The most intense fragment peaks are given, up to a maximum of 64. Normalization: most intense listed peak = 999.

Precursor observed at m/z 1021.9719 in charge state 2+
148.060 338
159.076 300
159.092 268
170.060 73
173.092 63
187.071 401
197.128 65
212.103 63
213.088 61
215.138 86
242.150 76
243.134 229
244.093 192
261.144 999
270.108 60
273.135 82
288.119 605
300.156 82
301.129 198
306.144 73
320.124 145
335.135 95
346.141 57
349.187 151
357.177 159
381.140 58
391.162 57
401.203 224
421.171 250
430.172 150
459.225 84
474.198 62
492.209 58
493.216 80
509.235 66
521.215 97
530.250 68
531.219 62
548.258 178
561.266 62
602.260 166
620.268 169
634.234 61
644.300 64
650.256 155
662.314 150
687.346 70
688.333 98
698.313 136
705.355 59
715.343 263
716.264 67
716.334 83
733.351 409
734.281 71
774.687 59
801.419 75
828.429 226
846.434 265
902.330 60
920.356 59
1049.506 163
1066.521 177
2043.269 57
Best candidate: ATGFDQLIGYNWETGELE (99%)
Elemental formula: C92H131N21O32
Theoretical neutral mass: 2041.9269 Da
Precursor mass error: +1.1 ppm
Share of listed intensity explained: 76%
Bonds covered: 9 of 17
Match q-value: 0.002
Source protein: H(2):CoB-CoM heterodisulfide,ferredoxin reductase subunit C (hdrC, O27906)
Residues: 168-185
Species: Methanothermobacter thermautotrophicus
Order not fixed by the main ion series: A1-T2, G3-D5, G9-Y10, N11-E13, T14-E16
Fragment ions:
- 148.060: y1
- 159.076: int TG
- 159.092: Imm-W
- 173.092: b2
- 187.071: int GE
- 212.103: b3-H2O
- 242.150: int QL
- 243.134: y2-H2O
- 244.093: int DQ
- 261.144: y2
- 270.108: int ETG-H2O
- 273.135: int NW-CO
- 288.119: int ETG
- 300.156: int GEL
- 301.129: int NW
- 306.144: int TGF
- 320.124: int GFD
- 335.135: int GYN
- 357.177: int DQL
- 391.162: int FDQ
- 401.203: int TGEL
- 421.171: int TGFD
- 430.172: int NWE
- 474.198: b5-H2O
- 492.209: b5
- 521.215: int GYNW
- 530.250: y5-H2O
- 531.219: int NWET
- 548.258: y5
- 602.260: b6-H2O
- 620.268: b6
- 705.355: a7
- 715.343: b7-H2O
- 733.351: b7
- 828.429: b8-H2O
- 846.434: b8
- 1066.521: b10

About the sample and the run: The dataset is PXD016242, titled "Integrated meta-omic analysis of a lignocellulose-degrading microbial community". Recorded for this sample: organism: SEM1b microbial consortium (Ruminiclostridium thermocellum, Coprothermobacter proteolyticus, Methanothermobacter thermautotrophicus and others); material: cells from culture; medium: spruce cellulose medium; time: 13 h. Digestion protease: trypsin. Instrument and fragmentation method: Q Exactive, HCD.